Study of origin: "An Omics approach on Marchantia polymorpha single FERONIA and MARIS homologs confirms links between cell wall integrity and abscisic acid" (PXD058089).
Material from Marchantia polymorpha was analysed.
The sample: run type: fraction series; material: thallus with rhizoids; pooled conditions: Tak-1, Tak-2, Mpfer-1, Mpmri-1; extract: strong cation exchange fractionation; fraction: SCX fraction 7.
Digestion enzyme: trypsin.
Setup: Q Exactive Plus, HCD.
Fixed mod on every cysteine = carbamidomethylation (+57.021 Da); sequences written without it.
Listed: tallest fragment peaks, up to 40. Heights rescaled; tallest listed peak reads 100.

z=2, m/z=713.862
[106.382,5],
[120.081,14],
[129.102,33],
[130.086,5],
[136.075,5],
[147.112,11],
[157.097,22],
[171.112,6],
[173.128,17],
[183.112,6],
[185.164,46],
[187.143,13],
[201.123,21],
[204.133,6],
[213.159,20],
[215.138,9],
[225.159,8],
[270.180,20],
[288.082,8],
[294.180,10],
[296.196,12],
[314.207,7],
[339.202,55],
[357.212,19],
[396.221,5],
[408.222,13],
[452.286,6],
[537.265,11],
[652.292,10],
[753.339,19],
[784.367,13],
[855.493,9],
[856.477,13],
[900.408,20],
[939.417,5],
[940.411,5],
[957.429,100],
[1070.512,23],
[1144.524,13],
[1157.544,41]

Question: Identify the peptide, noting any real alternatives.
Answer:
1. GVISIGFTDENFK	confident

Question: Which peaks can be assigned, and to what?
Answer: 120.081 (imm F), 129.102 (a2), 130.086 (y1-NH3), 147.112 (y1), 157.097 (b2), 171.112 (int(IG)), 173.128 (int(IS-CO)), 183.112 (int(IS-H2O)), 185.164 (int(VI-CO)), 201.123 (int(IS)), 213.159 (int(VI)), 270.180 (b3), 294.180 (y2), 296.196 (int(ISI-H2O)), 314.207 (int(ISI)), 339.202 (b4-H2O), 357.212 (b4), 408.222 (y3), 452.286 (b5-H2O), 537.265 (y4), 652.292 (y5), 753.339 (y6), 900.408 (y7), 939.417 (y8-H2O), 957.429 (y8), 1070.512 (y9), 1157.544 (y10)

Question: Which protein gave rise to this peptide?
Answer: B30.2/SPRY domain-containing protein (Mp_1g26410, A0AAF6AUH8), residues 100 to 112.

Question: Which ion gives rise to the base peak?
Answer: m/z 957.429 is assigned as y8, that is, the last 8 residues (GFTDENFK), charge 1+.

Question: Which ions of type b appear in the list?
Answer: b2, b3 and b4.

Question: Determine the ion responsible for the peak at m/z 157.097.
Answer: m/z 157.097 = b2; the first 2 residues (GV), charge 1+.